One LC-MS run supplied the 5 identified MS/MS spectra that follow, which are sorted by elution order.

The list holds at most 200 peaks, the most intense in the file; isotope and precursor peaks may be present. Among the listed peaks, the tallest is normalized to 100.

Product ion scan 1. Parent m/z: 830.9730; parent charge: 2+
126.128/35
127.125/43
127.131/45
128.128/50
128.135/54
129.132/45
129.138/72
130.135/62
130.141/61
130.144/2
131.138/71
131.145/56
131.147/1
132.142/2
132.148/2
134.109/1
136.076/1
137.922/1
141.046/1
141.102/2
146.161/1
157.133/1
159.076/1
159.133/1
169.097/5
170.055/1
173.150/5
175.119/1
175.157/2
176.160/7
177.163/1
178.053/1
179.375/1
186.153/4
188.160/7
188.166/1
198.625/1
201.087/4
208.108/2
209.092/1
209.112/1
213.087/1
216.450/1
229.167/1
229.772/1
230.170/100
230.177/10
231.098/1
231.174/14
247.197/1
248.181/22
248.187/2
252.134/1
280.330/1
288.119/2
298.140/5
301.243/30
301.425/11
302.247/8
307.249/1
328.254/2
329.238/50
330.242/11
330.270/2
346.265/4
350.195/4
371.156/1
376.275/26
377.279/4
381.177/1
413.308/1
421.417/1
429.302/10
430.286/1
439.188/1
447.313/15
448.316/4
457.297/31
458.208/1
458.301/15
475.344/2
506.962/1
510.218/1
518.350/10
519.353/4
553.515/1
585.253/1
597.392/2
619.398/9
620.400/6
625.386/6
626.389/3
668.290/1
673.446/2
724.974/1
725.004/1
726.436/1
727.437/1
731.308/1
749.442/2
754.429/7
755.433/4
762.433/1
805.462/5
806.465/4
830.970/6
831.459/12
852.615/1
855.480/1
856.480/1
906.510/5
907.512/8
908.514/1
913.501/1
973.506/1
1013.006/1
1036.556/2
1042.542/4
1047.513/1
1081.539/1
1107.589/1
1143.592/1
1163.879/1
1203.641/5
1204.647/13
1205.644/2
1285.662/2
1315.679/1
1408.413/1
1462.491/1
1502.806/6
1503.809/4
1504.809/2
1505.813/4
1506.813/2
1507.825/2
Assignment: (tmt)-VQPAETGETAAK(tmt) selected as M+1 0.99
Modified residues: a TMT 6/10/11-plex tag on the N-terminus and a TMT 6/10/11-plex tag on K12 | Elemental formula: C66[13C]8H124N16[15N]2O24 | Share of listed intensity explained: 85% | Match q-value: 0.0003 | From protein: Glutamate-rich protein 5 (Erich5, Q8K0S2) | Measured neutral mass: 1659.931 Da (M+1 peak) | Stretches of unproven order: P3-A4, G7-E8
Assignments: {"230.170": "cleaved tag", "129.138": "tag reporter", "131.138": "tag reporter", "130.135": "tag reporter", "130.141": "tag reporter", "131.145": "tag reporter", "128.135": "tag reporter", "128.128": "tag reporter", "329.238": "b1", "127.131": "tag reporter", "129.132": "tag reporter", "127.125": "tag reporter", "126.128": "tag reporter", "457.297": "b2", "301.243": "a1", "376.275": "y1", "458.301": "b2 iso1", "447.313": "y2", "231.174": "cleaved tag iso1", "1204.647": "y10 iso1", "330.242": "b1 iso1", "518.350": "y3", "429.302": "a2", "619.398": "y4", "907.512": "y7 iso1", "302.247": "a1 iso1", "754.429": "b5", "620.400": "y4 iso1", "625.386": "b4", "298.140": "internal PAE", "906.510": "y7", "169.097": "internal PA", "805.462": "y6", "1203.641": "y10", "806.465": "y6 iso1", "377.279": "y1 iso1", "201.087": "internal AE", "755.433": "b5 iso1", "519.353": "y3 iso1", "448.316": "y2 iso1", "626.389": "b4 iso1", "130.144": "tag reporter", "1205.644": "y10 iso2", "288.119": "internal ETG", "132.142": "tag reporter iso1", "132.148": "tag reporter iso1", "597.392": "a4", "141.102": "internal PA-CO", "726.436": "a5", "430.286": "y2-NH3", "727.437": "a5 iso1", "231.098": "internal ET", "585.253": "internal PAETGE", "213.087": "internal ET-H2O", "908.514": "y7 iso2", "855.480": "b6", "856.480": "b6 iso1", "159.076": "internal TG", "131.147": "tag reporter"}

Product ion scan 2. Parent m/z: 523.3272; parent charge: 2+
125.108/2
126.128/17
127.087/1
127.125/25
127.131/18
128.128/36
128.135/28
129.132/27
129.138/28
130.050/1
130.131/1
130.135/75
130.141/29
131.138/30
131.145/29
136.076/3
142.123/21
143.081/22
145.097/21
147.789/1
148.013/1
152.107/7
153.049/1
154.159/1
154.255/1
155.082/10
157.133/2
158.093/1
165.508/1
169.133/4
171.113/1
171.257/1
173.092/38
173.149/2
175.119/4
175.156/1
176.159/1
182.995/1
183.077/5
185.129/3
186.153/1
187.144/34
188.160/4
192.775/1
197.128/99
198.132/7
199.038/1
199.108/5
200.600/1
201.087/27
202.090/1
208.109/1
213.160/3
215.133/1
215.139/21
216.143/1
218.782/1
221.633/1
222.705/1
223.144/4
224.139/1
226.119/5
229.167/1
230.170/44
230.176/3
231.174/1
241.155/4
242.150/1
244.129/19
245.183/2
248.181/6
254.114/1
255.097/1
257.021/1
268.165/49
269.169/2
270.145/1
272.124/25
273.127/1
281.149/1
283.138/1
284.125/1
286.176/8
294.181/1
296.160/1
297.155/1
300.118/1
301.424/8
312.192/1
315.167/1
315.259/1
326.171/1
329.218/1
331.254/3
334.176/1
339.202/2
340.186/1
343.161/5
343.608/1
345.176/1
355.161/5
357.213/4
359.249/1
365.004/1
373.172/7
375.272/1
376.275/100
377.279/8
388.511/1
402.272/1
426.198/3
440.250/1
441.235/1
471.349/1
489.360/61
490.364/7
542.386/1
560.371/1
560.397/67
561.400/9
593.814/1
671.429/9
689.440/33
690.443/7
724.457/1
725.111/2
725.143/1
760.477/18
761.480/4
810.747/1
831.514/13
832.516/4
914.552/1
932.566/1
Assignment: ITAAEALK(tmt) 0.99
Modified residues: a TMT 6/10/11-plex tag on K8 | Elemental formula: C44[13C]4H85N10[15N]O14 | Share of listed intensity explained: 89% | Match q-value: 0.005 | From protein: Calcium/calmodulin-dependent protein kinase type II subunit alpha (Camk2a, P11798) | Measured neutral mass: 1044.640 Da | Stretches of unproven order: none
Assignments: {"376.275": "y1", "197.128": "b2-H2O", "130.135": "tag reporter", "560.397": "y3", "489.360": "y2", "268.165": "b3-H2O", "230.170": "cleaved tag", "173.092": "internal TA", "128.128": "tag reporter", "187.144": "a2", "689.440": "y4", "131.138": "tag reporter", "130.141": "tag reporter", "131.145": "tag reporter", "128.135": "tag reporter", "129.138": "tag reporter", "129.132": "tag reporter", "201.087": "internal AE", "127.125": "tag reporter", "272.124": "internal AAE", "143.081": "internal AA", "215.139": "b2", "145.097": "internal TA-CO", "244.129": "internal TAA", "760.477": "y5", "127.131": "tag reporter", "126.128": "tag reporter", "831.514": "y6", "155.082": "internal TA-H2O", "671.429": "y4-H2O", "561.400": "y3 iso1", "286.176": "b3", "377.279": "y1 iso1", "490.364": "y2 iso1", "690.443": "y4 iso1", "198.132": "b2-H2O iso1", "373.172": "internal TAAE", "183.077": "internal AE-H2O", "343.161": "internal AAEA", "226.119": "internal TAA-H2O", "357.213": "b4", "832.516": "y6 iso1", "761.480": "y5 iso1", "185.129": "internal AL", "157.133": "internal AL-CO", "339.202": "b4-H2O", "269.169": "b3-H2O iso1", "254.114": "internal AAE-H2O", "932.566": "y7", "231.174": "cleaved tag iso1", "202.090": "internal AE iso1", "914.552": "y7-H2O", "130.131": "tag reporter", "329.218": "a4", "273.127": "internal AAE iso1", "471.349": "y2-H2O", "542.386": "y3-H2O", "359.249": "y1-NH3", "216.143": "b2 iso1"}

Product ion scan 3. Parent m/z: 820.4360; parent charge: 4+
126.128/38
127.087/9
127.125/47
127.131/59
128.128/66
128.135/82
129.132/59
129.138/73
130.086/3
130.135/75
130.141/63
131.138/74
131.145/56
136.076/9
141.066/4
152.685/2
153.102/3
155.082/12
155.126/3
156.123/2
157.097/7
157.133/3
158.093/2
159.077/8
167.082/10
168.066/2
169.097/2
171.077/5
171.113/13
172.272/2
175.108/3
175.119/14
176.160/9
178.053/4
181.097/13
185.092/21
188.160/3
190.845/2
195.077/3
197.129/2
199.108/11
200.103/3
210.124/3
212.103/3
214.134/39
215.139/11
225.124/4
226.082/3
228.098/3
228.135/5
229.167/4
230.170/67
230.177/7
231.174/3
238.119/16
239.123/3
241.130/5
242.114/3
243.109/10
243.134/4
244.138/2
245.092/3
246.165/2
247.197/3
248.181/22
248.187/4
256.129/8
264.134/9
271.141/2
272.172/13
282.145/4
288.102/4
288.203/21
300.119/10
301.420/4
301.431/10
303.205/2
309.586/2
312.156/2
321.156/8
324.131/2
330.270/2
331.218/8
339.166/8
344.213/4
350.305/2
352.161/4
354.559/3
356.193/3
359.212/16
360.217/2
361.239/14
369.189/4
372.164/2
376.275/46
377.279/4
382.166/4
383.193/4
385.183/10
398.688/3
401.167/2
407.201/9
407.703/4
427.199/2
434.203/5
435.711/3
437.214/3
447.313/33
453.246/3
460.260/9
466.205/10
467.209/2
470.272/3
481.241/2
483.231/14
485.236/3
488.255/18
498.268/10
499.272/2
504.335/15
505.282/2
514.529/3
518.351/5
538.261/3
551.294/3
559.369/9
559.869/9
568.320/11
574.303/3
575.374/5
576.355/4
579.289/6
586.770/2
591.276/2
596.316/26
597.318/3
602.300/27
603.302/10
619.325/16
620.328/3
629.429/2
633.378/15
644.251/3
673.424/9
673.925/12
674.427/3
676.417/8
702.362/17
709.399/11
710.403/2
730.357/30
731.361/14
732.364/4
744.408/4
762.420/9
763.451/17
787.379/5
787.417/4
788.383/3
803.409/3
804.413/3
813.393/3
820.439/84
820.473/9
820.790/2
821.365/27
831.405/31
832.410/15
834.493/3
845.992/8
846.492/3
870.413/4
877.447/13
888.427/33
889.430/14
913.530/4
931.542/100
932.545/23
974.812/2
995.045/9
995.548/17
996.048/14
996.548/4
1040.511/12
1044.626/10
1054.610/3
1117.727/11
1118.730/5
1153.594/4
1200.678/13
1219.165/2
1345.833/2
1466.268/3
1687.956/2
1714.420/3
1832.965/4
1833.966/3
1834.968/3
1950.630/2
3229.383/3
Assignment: (tmt)-EENQTGPTTTPSDTQDLDMK(tmt)K(tmt)PR selected as M+2 0.98
Modified residues: a TMT 6/10/11-plex tag on the N-terminus, a TMT 6/10/11-plex tag on K20 and a TMT 6/10/11-plex tag on K21 | Elemental formula: C129[13C]12H233N34[15N]3O49S | Share of listed intensity explained: 51% | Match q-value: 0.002 | From protein: Paralemmin-1 (Palm, Q9Z0P4) | Measured neutral mass: 3277.715 Da (M+2 peak) | Stretches of unproven order: P7-T10, P11-D16, L17-D18, M19-K20
Assignments: {"128.135": "tag reporter", "130.135": "tag reporter", "131.138": "tag reporter", "129.138": "tag reporter", "230.170": "cleaved tag", "128.128": "tag reporter", "130.141": "tag reporter", "127.131": "tag reporter", "129.132": "tag reporter", "131.145": "tag reporter", "127.125": "tag reporter", "126.128": "tag reporter", "888.427": "b6", "831.405": "b5", "730.357": "b4", "602.300": "b3", "488.255": "b2", "702.362": "a4", "995.548": "y13²⁺ iso1", "238.119": "internal TGP-H2O", "359.212": "b1", "832.410": "b5 iso1", "731.361": "b4 iso1", "175.119": "y1", "889.430": "b6 iso1", "996.048": "y13²⁺ iso2", "272.172": "y2", "673.925": "y7²⁺ iso1", "1117.727": "y5", "603.302": "b3 iso1", "300.119": "internal PSD", "559.869": "y5²⁺ iso1", "995.045": "y13²⁺", "559.369": "y5²⁺", "673.424": "y7²⁺", "460.260": "a2", "331.218": "a1", "256.129": "internal TGP", "1118.730": "y5 iso1", "996.548": "y13²⁺ iso3", "732.364": "b4 iso2", "870.413": "b6-H2O", "574.303": "a3", "803.409": "a5", "813.393": "b5-H2O", "644.251": "internal PSDTQD", "231.174": "cleaved tag iso1", "804.413": "a5 iso1", "674.427": "y7²⁺ iso2", "239.123": "internal TGP-H2O iso1", "158.093": "y1-NH3", "401.167": "internal TPSD", "1345.833": "y7", "360.217": "b1 iso1", "629.429": "y3"}

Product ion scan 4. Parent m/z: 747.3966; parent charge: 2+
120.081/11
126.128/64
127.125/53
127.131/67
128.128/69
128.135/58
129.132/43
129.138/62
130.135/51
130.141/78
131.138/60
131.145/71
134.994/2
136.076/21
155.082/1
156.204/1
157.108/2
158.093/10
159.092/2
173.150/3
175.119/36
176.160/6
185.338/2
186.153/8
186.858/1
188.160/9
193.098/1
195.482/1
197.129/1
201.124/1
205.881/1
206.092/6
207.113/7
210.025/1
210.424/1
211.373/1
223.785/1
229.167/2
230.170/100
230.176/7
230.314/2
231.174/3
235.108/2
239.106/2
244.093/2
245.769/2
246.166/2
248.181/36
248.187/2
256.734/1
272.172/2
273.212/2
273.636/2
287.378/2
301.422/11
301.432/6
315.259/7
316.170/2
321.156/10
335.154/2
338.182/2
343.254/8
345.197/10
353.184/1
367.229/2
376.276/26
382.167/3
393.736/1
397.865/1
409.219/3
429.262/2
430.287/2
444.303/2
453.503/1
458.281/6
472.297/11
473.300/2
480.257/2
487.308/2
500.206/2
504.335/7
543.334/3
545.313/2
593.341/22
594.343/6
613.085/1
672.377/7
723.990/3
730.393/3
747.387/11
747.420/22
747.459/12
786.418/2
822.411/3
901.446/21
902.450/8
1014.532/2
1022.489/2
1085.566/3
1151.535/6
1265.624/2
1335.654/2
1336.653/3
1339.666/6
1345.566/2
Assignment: (tmt)-LEAENN(deam)LAAYR 0.99
Modified residues: a TMT 6/10/11-plex tag on the N-terminus and deamidation on N6 | Elemental formula: C62[13C]4H105N16[15N]O22 | Share of listed intensity explained: 77% | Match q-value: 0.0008 | From protein: Glial fibrillary acidic protein (Gfap, P03995) | Measured neutral mass: 1492.779 Da | Stretches of unproven order: none
Assignments: {"230.170": "cleaved tag", "130.141": "tag reporter", "131.145": "tag reporter", "128.128": "tag reporter", "127.131": "tag reporter", "126.128": "tag reporter", "129.138": "tag reporter", "131.138": "tag reporter", "128.135": "tag reporter", "127.125": "tag reporter", "130.135": "tag reporter", "129.132": "tag reporter", "175.119": "y1", "593.341": "y5", "901.446": "b6", "136.076": "immonium Y", "472.297": "b2", "158.093": "y1-NH3", "321.156": "y2-NH3", "343.254": "b1", "902.450": "b6 iso1", "672.377": "b4", "315.259": "a1", "594.343": "y5 iso1", "1151.535": "y10", "543.334": "b3", "822.411": "y7", "409.219": "y3", "1085.566": "b8", "231.174": "cleaved tag iso1", "1022.489": "y9", "338.182": "y2", "480.257": "y4", "473.300": "b2 iso1", "444.303": "a2", "786.418": "b5", "1014.532": "b7", "157.108": "y1-H2O"}

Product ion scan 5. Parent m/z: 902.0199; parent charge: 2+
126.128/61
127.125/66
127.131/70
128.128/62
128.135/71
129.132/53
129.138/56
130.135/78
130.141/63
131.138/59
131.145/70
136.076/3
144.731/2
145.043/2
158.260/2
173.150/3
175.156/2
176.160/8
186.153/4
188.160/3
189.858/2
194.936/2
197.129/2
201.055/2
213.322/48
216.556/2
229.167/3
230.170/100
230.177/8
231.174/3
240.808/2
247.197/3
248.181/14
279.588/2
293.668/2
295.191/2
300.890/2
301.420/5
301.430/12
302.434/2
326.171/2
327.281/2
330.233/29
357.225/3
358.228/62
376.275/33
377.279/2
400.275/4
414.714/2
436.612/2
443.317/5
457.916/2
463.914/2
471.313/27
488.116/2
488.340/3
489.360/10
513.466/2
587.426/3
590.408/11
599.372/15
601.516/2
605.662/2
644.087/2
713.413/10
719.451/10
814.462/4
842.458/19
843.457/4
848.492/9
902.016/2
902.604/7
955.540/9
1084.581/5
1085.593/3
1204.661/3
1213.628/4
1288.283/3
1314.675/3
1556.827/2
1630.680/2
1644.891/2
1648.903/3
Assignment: (tmt)-QIQNQ(deam)LEETLK(tmt) 0.98
Modified residues: a TMT 6/10/11-plex tag on the N-terminus, deamidation on Q5 and a TMT 6/10/11-plex tag on K11 | Elemental formula: C73[13C]8H137N17[15N]2O26 | Share of listed intensity explained: 84% | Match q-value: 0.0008 | From protein: BAR/IMD domain-containing adapter protein 2 (Baiap2, Q8BKX1) | Measured neutral mass: 1802.025 Da | Stretches of unproven order: none
Assignments: {"230.170": "cleaved tag", "130.135": "tag reporter", "128.135": "tag reporter", "131.145": "tag reporter", "127.131": "tag reporter", "127.125": "tag reporter", "130.141": "tag reporter", "358.228": "b1", "128.128": "tag reporter", "126.128": "tag reporter", "131.138": "tag reporter", "129.138": "tag reporter", "129.132": "tag reporter", "376.275": "y1", "330.233": "a1", "471.313": "b2", "842.458": "b5", "599.372": "b3", "590.408": "y3", "713.413": "b4", "489.360": "y2", "719.451": "y4", "848.492": "y5", "955.540": "b6", "1084.581": "b7", "443.317": "a2", "814.462": "a5", "843.457": "b5 iso1", "1213.628": "b8", "1085.593": "b7 iso1", "1204.661": "y8", "1314.675": "b9", "231.174": "cleaved tag iso1", "902.016": "precursor²⁺", "377.279": "y1 iso1"}

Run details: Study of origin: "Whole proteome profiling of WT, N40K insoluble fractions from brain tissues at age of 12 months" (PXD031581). Species: Mus musculus. The sample: run type: fraction series; material: hippocampus; time: 12 months of age; extract: RIPA-insoluble fraction (8 M urea, 2% SDS); tmt mix: wild type and N40K transgenic; fraction: 33. The protease used was trypsin. These are HCD spectra acquired on Q Exactive HF.